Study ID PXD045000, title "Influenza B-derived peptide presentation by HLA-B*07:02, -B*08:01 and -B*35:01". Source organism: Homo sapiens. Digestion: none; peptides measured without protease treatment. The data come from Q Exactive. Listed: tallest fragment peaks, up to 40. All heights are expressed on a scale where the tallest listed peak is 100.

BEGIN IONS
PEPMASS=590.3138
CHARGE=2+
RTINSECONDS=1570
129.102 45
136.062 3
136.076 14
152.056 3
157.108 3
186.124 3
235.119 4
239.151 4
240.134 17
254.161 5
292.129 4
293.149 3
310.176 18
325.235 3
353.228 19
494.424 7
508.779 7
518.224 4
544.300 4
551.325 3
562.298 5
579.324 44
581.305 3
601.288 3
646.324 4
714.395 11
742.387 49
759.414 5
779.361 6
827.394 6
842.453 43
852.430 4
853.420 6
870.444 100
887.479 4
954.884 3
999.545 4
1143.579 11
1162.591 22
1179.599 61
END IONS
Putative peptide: RPVPEYQKY
Confidence in the match: 99%
Other possibilities: none close
Precursor mass error: +3.9 ppm | Taxon: Homo sapiens
Marked peaks: 136.076 (immonium Y) | 254.161 (b2) | 292.129 (int. YQ) | 293.149 (y2-NH3) | 310.176 (y2) | 325.235 (a3) | 353.228 (b3) | 518.224 (int. PEYQ) | 551.325 (a5) | 562.298 (b5-NH3) | 579.324 (b5) | 581.305 (prec-H2O++) | 714.395 (a6) | 742.387 (b6) | 827.394 (y6) | 842.453 (a7) | 852.430 (b7-H2O) | 853.420 (b7-NH3) | 870.444 (b7)